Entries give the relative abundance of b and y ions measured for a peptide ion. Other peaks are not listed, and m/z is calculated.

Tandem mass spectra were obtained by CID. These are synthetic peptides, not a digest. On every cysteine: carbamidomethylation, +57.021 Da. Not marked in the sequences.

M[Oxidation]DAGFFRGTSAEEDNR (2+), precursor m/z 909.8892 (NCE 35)
289.162 11 y2
404.189 2 y3
533.231 4 y4
778.858 100 y14²⁺
820.343 1 y7
841.366 1 b7
978.412 3 y9
1286.547 3 b12
1415.590 2 b13
1530.617 13 b14

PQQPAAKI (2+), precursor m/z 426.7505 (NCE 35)
132.102 5 y1
226.119 64 b2
260.197 22 y2
314.195 1 y6²⁺
331.234 12 y3
354.177 74 b3
361.203 8 b7²⁺
378.224 12 y7²⁺
402.271 7 y4
451.230 7 b4
499.324 83 y5
522.267 16 b5
593.304 100 b6
627.382 44 y6
721.399 20 b7
755.441 8 y7

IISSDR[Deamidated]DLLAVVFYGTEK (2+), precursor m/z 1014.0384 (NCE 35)
377.203 4 y3
434.225 23 y4
507.269 1 y9²⁺
516.266 9 b5
563.811 4 y10²⁺
592.830 1 b11²⁺
597.288 31 y5
620.353 2 y11²⁺
673.352 10 b6
677.866 3 y12²⁺
715.898 1 b13²⁺
744.356 86 y6
756.409 14 y13²⁺
788.378 20 b7
797.430 1 b14²⁺
813.922 8 y14²⁺
843.425 100 y7
857.438 21 y15²⁺
900.954 33 y16²⁺
901.463 42 b8
940.986 25 b17²⁺
942.493 84 y8
957.496 15 y17²⁺
1085.584 9 b10
1126.614 57 y10
1184.652 24 b11
1239.698 23 y11
1283.721 24 b12
1354.725 59 y12
1430.789 10 b13
1511.810 15 y13
1593.852 8 b14
1626.837 9 y14
1713.869 9 y15
1800.901 7 y16
1880.964 6 b17